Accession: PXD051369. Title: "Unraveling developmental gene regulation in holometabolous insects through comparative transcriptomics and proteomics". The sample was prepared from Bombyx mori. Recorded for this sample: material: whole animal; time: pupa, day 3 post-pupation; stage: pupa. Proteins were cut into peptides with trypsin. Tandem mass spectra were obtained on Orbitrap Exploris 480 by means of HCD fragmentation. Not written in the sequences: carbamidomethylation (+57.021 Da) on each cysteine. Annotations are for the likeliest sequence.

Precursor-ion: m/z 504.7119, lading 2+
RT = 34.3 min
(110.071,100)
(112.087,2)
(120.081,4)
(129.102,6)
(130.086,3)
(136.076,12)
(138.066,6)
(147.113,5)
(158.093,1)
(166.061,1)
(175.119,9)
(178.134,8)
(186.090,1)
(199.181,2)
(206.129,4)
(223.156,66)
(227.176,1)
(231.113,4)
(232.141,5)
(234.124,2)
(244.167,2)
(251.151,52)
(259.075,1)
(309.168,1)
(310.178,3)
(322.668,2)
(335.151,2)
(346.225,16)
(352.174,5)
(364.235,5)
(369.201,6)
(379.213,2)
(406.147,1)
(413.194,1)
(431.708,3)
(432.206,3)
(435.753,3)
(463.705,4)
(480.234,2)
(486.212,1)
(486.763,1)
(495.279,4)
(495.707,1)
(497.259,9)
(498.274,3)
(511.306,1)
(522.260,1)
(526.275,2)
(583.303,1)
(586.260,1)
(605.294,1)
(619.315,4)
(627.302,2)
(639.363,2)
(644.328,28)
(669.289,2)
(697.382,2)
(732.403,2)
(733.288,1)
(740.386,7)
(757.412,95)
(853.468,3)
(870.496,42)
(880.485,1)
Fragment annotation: 147.11 -> y1 +K, 310.18 -> y2 +Y, 586.26 -> y4 +EM(ox), 733.29 -> y5 +M(ox), 129.10 -> y1-H2O, 130.09 -> y1-NH3, 669.29 -> y5-CH4SO, 406.15 -> b3-NH3, 495.71 -> parent-H2O++, 120.08 -> immonium F, 136.08 -> immonium Y
Peptide matches:
* QFM(ox)EM(ox)YK: 0.90
Mods: oxidation on M3 and oxidation on M5
Bond coverage: 4 of 6
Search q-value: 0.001
Order not fixed by the main ion series: Q1-F2, E4-M5
Likely also present: HLLFQHGR (2+), giving 175.12 -> y1, 232.14 -> y2, 251.15 -> b2, 364.24 -> b3, 369.20 -> y3, 497.26 -> y4, 511.31 -> b4, 639.36 -> b5, 644.33 -> y5, 757.41 -> y6, 870.50 -> y7